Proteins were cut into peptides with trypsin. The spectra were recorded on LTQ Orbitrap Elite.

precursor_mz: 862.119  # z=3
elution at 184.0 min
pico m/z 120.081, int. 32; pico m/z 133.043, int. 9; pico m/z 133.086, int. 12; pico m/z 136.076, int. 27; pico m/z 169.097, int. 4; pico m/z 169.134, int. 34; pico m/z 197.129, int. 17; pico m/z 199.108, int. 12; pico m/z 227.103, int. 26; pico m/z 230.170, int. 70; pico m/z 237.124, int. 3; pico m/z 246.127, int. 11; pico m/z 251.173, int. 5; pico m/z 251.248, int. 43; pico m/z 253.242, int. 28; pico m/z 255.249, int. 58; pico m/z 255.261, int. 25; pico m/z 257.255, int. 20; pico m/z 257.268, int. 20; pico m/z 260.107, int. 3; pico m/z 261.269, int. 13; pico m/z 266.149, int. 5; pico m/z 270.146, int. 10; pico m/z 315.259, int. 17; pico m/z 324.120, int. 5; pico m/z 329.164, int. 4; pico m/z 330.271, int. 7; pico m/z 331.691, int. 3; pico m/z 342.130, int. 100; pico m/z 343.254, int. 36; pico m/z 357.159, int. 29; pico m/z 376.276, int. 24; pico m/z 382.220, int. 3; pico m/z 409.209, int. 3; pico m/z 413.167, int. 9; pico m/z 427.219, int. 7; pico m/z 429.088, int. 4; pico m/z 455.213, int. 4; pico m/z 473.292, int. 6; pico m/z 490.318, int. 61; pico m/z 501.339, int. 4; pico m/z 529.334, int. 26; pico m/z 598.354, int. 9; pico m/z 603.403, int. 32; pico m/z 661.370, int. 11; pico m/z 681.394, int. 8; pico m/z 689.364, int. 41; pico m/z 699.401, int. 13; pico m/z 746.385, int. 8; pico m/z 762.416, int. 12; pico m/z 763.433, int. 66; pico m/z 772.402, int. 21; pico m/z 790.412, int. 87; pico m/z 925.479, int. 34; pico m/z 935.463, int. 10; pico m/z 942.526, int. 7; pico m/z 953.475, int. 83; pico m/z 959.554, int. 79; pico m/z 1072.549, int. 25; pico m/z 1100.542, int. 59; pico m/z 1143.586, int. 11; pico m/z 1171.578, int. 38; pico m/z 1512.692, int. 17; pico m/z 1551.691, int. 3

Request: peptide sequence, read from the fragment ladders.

The neutral mass calculated from the precursor m/z 862.119 and charge 3+ is 2583.335 Da.

Here is the y series, read from the C-terminus and starting from water plus a proton (19.018):
y1 376.276: +357.258 = K(+229.16)
y2 490.318: +114.042 = N
y3 603.403: +113.085 = L/I
y4 763.433: +160.030 = C(+57.02)
y6 959.554: +196.121 = a gap, perhaps P + V
From the last y ion up to MH+: 1624.79 = residues not identified by this step

Starting from a proton (1.007), the b series reads from the N-terminus:
b1 343.254: +342.247 = L/I with the terminal +229.16
b2 529.334: +186.080 = W
b3 689.364: +160.030 = C(+57.02)
b4 790.412: +101.048 = T
b5 953.475: +163.063 = Y
b6 1100.542: +147.067 = F
b7 1171.578: +71.036 = A
b? 1512.692: +341.114 = residues not identified by this step

b 1512.692 plus y 959.554 differs from the neutral mass plus two protons by 113.10 = L/I

Result: (+229.16)-LWC(+57.02)TYFA[gap 341.114]L[gap 196.121]C(+57.02)LNK(+229.16), incomplete where a mass is shown. L is written for L/I.

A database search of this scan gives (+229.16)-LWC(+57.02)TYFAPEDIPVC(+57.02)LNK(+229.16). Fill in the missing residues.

The gap of 341.114 is PED, calculated 341.122.
The gap of 196.121 is PV, calculated 196.121.
Its calculated mass is 2583.327 Da, and the precursor gives 2583.335.

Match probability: 0.99
Matched peaks:
- 342.13: internal PED
- 790.41: b4
- 953.48: b5
- 959.55: y6
- 230.17: tag ion
- 763.43: y4
- 490.32: y2
- 1100.54: b6
- 689.36: b3
- 1171.58: b7
- 343.25: b1
- 169.13: internal PV-28
- 925.48: a5
- 120.08: Imm-F
- 603.40: y3
- 357.16: internal PVC(+57.02)
- 136.08: Imm-Y
- 529.33: b2
- 227.10: internal PE
- 1072.55: a6
- 376.28: y1
- 772.40: b4-18
- 197.13: internal PV
- 315.26: a1
- 1512.69: b10
- 762.42: a4
- 199.11: internal PE-28
- 1143.59: a7
- 661.37: a3
- 935.46: b5-18
- 413.17: internal APED
- 133.04: Imm-C(cam)
- 942.53: y6-17
- 473.29: y2-17
- 324.12: internal PED-18
- 169.10: internal AP
- 501.34: a2
- 455.21: internal PEDI
- 260.11: internal VC(+57.02)
- 382.22: y4^2+